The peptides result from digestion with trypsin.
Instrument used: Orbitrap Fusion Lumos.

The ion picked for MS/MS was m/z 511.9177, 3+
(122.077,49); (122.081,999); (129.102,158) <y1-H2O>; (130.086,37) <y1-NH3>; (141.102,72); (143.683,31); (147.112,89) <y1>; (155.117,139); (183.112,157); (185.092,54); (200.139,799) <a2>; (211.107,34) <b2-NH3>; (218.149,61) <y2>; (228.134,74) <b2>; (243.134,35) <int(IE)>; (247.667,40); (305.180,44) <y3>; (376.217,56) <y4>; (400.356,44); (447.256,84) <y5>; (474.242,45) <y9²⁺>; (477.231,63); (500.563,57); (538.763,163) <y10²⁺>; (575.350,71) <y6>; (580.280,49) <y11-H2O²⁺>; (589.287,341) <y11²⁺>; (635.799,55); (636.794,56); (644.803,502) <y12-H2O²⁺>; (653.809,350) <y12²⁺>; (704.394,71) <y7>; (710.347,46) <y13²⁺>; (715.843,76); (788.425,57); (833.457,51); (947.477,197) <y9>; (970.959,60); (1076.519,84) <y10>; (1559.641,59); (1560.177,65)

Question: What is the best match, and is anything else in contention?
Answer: NIETEDQEKAASAK
Confidence: 99%